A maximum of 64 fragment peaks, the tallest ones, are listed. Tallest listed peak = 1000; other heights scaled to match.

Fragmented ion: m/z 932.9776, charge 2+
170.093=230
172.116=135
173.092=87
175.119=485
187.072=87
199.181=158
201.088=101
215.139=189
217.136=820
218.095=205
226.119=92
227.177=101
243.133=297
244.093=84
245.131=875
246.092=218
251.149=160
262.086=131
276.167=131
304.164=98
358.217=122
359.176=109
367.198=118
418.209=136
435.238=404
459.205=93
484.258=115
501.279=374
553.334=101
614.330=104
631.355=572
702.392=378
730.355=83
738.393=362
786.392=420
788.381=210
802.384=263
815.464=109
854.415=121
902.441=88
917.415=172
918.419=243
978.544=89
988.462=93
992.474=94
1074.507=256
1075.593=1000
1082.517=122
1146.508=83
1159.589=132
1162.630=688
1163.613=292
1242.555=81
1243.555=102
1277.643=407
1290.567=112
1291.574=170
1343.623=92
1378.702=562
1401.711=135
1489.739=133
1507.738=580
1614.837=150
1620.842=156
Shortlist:
* MLIETDSPYLAPVPYR: 99%
Modifications: none | Calculated mass: 1863.9441 Da | Precursor error: -1.8 ppm | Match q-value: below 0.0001 | Precursor neutral mass: 1863.941 Da | Order not shown by the fragments: M1-L2, P12-V13, P14-Y15
Ions assigned: 175.119 [y1+] | 199.181 [LI-CO internal] | 215.139 [IE-CO internal] | 217.136 [a2+] | 227.177 [LI internal] | 243.133 [IE internal] | 245.131 [b2+] | 358.217 [b3+] | 418.209 [y3-NH3+] | 435.238 [y3+] | 614.330 [y5-NH3+] | 631.355 [y5+] | 702.392 [y6+] | 815.464 [y7+] | 978.544 [y8+] | 1075.593 [y9+] | 1162.630 [y10+] | 1277.643 [y11+] | 1378.702 [y12+] | 1489.739 [y13-H2O+] | 1507.738 [y13+] | 1620.842 [y14+]
Looks chimeric with: NMITGAAQMDGAILVC[+57.0215]SAADGPM[+15.9949]PQTR [z=3] - 246.092 [b2+] | 276.167 [y2+] | 359.176 [b3+] | 501.279 [y4+] | 802.384 [y7+] | 917.415 [y8+] | 918.419 [b9+]

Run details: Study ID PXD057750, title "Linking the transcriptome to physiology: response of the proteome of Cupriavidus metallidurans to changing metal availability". The sample comes from Cupriavidus metallidurans CH34. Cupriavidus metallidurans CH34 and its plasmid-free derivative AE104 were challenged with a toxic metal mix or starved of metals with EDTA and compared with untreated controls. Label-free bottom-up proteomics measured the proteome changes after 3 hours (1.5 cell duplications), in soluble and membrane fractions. The sample: medium: Tris-buffered mineral salt medium with sodium gluconate. Digest: trypsin. How were the spectra acquired? On Orbitrap Exploris 480, using HCD.